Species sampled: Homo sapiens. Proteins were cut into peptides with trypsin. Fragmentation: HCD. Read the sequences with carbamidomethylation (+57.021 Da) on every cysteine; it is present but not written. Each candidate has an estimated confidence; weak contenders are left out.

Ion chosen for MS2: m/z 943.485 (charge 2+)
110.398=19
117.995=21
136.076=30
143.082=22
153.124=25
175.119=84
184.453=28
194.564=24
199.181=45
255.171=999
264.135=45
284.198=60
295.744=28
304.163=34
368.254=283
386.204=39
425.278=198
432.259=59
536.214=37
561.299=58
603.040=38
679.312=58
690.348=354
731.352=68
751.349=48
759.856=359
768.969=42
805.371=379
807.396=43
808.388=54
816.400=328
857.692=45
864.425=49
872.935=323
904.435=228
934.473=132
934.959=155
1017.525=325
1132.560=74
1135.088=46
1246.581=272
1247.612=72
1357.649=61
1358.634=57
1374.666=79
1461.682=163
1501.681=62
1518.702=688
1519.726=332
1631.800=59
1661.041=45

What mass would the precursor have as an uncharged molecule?
1884.955 Da, obtained as 2 × (m/z − 1.00728).

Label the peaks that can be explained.
255.17 = b2+, 1518.70 = y13+, 805.37 = y6+, 759.86 = y13++, 690.35 = y5+, 816.40 = y14++, 1017.53 = y8+, 872.94 = y15++, 368.25 = b3+, 1246.58 = y10+, 904.44 = y7+, 425.28 = b4+, 1461.68 = y12+, 934.96 = prec-NH3++, 934.47 = prec-H2O++, 175.12 = y1+, 1374.67 = y11+, 1132.56 = y9+, 731.35 = y12++, 1501.68 = y13-NH3+, 1357.65 = y11-NH3+, 284.20 = internal-LIG, 1631.80 = y14+, 432.26 = y3+, 561.30 = y4+, 679.31 = y11-NH3++, 864.43 = y15-NH3++, 751.35 = y13-NH3++, 807.40 = y14-H2O++, 386.20 = internal-IGSQ, 304.16 = y2+

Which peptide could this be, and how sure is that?
#1 (+42.01)-VLIGSQNDLVDEEKER, probability 99%

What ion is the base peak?
Assignment for m/z 255.171: b2+, i.e. the first 2 residues (VL), charge 1+.

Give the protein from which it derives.
Protein THEMIS (THEMIS, Q8N1K5), residues 607 to 622.